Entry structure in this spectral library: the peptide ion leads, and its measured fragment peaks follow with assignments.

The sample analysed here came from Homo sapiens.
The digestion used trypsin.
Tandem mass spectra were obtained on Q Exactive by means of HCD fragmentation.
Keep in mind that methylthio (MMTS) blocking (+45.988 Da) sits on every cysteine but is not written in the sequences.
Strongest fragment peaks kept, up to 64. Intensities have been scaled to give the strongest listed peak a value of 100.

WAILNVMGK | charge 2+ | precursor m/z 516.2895
- mz=72.081 int=43 (imm(V))
- mz=84.045 int=3
- mz=84.081 int=12 (imm(K-NH3))
- mz=86.097 int=46 (imm(L/I))
- mz=102.056 int=2
- mz=104.053 int=8 (imm(M))
- mz=120.081 int=10
- mz=129.055 int=2
- mz=129.102 int=19 (y1-H2O+)
- mz=130.065 int=40
- mz=130.086 int=8 (y1-NH3+)
- mz=132.081 int=29
- mz=132.102 int=2
- mz=136.075 int=6
- mz=141.103 int=2
- mz=143.118 int=23
- mz=147.113 int=18 (y1+)
- mz=157.134 int=3 (AI-CO internal)
- mz=158.097 int=29
- mz=159.092 int=100 (imm(W))
- mz=170.060 int=70
- mz=171.112 int=26
- mz=173.129 int=2
- mz=185.107 int=8
- mz=185.128 int=8 (AI internal)
- mz=185.165 int=8
- mz=186.124 int=16 (y2-H2O+)
- mz=187.086 int=5
- mz=187.144 int=6
- mz=198.127 int=7
- mz=199.180 int=8 (IL-CO internal)
- mz=204.134 int=27 (y2+)
- mz=213.102 int=22
- mz=213.159 int=3
- mz=214.118 int=8 (NV internal)
- mz=215.139 int=3
- mz=225.160 int=7
- mz=226.162 int=8
- mz=227.175 int=5 (IL internal)
- mz=228.134 int=22 (LN internal)
- mz=230.129 int=32 (a2+)
- mz=239.089 int=35
- mz=241.096 int=23
- mz=245.186 int=6
- mz=258.123 int=35 (b2+)
- mz=270.181 int=15
- mz=271.185 int=18
- mz=301.140 int=7
- mz=326.186 int=6
- mz=327.202 int=14 (LNV internal)
- mz=335.174 int=26 (y3+)
- mz=341.218 int=18 (ILN internal)
- mz=354.182 int=3
- mz=398.239 int=5
- mz=412.253 int=7 (AILN internal)
- mz=412.298 int=2
- mz=434.241 int=10 (y4+)
- mz=440.289 int=3 (ILNV internal)
- mz=511.320 int=4
- mz=548.287 int=10 (y5+)
- mz=581.306 int=5 (b5-NH3+)
- mz=661.372 int=17 (y6+)
- mz=774.451 int=7 (y7+)
- mz=845.489 int=6 (y8+)
ID confidence: 0.99